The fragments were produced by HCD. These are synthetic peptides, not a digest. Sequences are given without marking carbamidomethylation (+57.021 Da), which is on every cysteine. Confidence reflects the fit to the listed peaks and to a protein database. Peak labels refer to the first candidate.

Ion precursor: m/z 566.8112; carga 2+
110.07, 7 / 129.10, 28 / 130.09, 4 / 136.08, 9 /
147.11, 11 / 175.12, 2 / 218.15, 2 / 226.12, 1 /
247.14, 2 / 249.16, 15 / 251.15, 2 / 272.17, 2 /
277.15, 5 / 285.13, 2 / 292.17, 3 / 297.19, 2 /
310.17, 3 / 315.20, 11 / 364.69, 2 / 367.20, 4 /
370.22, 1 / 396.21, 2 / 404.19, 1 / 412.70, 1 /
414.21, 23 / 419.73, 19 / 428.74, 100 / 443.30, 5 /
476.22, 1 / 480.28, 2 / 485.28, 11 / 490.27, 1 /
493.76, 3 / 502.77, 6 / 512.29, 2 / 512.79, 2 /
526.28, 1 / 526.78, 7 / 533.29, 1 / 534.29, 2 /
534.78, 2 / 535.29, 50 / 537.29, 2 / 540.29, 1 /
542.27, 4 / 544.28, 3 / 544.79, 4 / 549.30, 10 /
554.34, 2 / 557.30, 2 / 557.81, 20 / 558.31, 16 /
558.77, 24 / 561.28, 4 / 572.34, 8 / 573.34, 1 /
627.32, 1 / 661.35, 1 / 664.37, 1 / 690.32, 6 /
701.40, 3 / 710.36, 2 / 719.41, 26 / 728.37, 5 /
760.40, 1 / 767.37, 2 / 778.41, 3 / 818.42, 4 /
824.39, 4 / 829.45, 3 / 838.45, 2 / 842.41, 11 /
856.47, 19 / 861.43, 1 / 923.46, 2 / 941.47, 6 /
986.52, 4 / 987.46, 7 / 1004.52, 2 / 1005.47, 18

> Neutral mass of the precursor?
From (m/z − 1.00728) × 2 we get 1131.608 Da.

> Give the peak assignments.
y1 = 147.11; y2 = 218.15; y3 = 315.20; y4 = 443.30; y5 = 572.34; y6 = 719.41; y7 = 856.47; y7++ = 428.74; y8++ = 485.28; b2 = 277.15; b3 = 414.21; b4 = 561.28; b5 = 690.32; b6 = 818.42; b8 = 986.52; b8++ = 493.76; y1-H2O = 129.10; y1-NH3 = 130.09; y3-H2O = 297.19; y5-H2O = 554.34; y6-H2O = 701.40; y7-H2O = 838.45; y7-H2O++ = 419.73; a2 = 249.16; a4 = 533.29; parent-H2O++ = 557.81; int. LH = 251.15; int. HF = 285.13; int. HFEK = 542.27; imm. H = 110.07; imm. Y = 136.08

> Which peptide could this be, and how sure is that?
YLHFEKPAK (prob. 99%)

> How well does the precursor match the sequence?
The mass error is +0.1 ppm, as the calculated m/z is 566.8111.

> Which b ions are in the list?
b2, b3, b4, b5, b6 and b8.

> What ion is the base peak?
That peak, m/z 428.74, is y7++: the last 7 residues (HFEKPAK), charge 2+.

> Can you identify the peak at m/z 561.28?
That's b4 at m/z 561.28, in other words the first 4 residues (YLHF), charge 1+.